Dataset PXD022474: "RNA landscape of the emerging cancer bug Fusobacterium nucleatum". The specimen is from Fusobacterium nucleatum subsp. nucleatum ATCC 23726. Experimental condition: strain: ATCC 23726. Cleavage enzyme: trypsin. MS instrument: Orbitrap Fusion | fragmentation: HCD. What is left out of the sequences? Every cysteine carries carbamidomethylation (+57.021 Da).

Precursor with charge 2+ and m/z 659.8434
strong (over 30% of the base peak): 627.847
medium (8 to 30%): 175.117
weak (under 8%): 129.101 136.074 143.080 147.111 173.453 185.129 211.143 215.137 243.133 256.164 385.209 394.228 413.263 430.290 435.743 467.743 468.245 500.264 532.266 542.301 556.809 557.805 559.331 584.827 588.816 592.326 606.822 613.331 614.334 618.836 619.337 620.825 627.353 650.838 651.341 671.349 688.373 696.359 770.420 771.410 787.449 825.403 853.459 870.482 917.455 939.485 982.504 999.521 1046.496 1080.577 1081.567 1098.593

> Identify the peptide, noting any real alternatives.
AAIEM(ox)VEEVRR
Estimated confidence: high

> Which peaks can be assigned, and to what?
b2 143.08, y1 175.12, b3 256.16, b4 385.21, y6(2+) 394.23, y3-NH3 413.26, y3 430.29, y7-CH4SO(2+) 435.74, y7(2+) 467.74, b5-CH4SO 468.25, y8-CH4SO(2+) 500.26, y8(2+) 532.27, y4-NH3 542.30, y9-CH4SO(2+) 556.81, y4 559.33, y9(2+) 588.82, p-CH4SO(2+) 627.85, p-H2O(2+) 650.84, p-NH3(2+) 651.34, y5-NH3 671.35, y5 688.37, b7-CH4SO 696.36, y6-NH3 770.42, y6 787.45, b8-CH4SO 825.40, y7-CH4SO 870.48, y7-NH3 917.46, y8-CH4SO 999.52, y8-NH3 1046.50, b10-CH4SO 1080.58

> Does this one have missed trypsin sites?
Yes; the enzyme missed 1, after R10.

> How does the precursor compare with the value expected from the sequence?
The mass error is +0.9 ppm, as the calculated m/z is 659.8428.